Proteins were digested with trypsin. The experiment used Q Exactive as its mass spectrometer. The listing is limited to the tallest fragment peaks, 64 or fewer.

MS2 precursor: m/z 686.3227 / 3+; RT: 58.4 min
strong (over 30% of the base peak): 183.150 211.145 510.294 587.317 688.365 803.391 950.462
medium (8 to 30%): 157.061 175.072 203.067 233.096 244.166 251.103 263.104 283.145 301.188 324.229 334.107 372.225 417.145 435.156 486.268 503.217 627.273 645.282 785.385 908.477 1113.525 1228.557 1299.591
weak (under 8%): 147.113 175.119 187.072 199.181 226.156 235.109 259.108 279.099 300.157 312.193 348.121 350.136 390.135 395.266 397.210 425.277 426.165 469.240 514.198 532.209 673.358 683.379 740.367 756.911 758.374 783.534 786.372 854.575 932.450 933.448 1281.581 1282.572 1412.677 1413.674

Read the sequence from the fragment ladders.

The neutral mass is 2055.946 Da for the 3+ precursor at m/z 686.3227.

y ions: C-terminus first, starting mass water plus a proton (19.018):
y1 147.113: +128.095 = K
y2 244.166: +97.053 = P
y3 301.188: +57.022 = G
y4 372.225: +71.037 = A
y5 486.268: +114.043 = N
y6 587.317: +101.049 = T
y7 688.365: +101.048 = T
y8 803.391: +115.026 = D
y9 950.462: +147.071 = F
y10 1113.525: +163.063 = Y
y11 1228.557: +115.032 = D
y12 1299.591: +71.034 = A
y13 1412.677: +113.086 = L/I
Remainder from the last y ion to MH+: 644.28 = unidentified residues

b series, N-terminal end first, starting from the mass of a proton (1.007):
b2 203.067: +202.060 = a gap that may be A + M, or D + S (this step gives no order)
b3 334.107: +131.040 = M
b4 435.156: +101.049 = T
b5 532.209: +97.053 = P
b7 758.374: +226.165 = a gap consistent with L/I + L/I

Given the precursor mass, the b ion at 532.209 and the y ion at 1412.677 break bonds that are 113.07 apart: L/I

These singly charged ions give only part of the sequence: [202.060]MTPLLADYFDTTNAGPK. L = Leu or Ile.

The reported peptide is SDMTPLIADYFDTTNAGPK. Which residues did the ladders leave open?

202.060 = SD (calculated 202.059)
Whole peptide: calculated 2055.946 Da, measured 2055.946.

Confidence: 99%
Assigned peaks: y1 147.113; a2 175.072; PL-CO internal 183.150; AD internal 187.072; b2 203.067; PL internal 211.145; y2-H2O 226.156; MT internal 233.096; FD-CO internal 235.109; y2 244.166; DY-CO internal 251.103; FD internal 263.104; DY internal 279.099; IAD internal 300.157; y3 301.188; TPL internal 312.193; PLI internal 324.229; b3 334.107; DMT internal 348.121; ADY internal 350.136; y4 372.225; PLIA internal 395.266; b4-H2O 417.145; TPLI internal 425.277; DYF internal 426.165; b4 435.156; y5-NH3 469.240; y5 486.268; PLIAD internal 510.294; b5-H2O 514.198; b5 532.209; y6 587.317; PLIADY internal 673.358; y7 688.365; b7-H2O 740.367; b7 758.374; y8-H2O 785.385; y8-NH3 786.372; y8 803.391; y9-H2O 932.450; y9-H2O 13C 933.448; y9 950.462; y10 1113.525; y11 1228.557; y12-H2O 1281.581; y12-NH3 1282.572; y12 1299.591; y13 1412.677; y13 13C 1413.674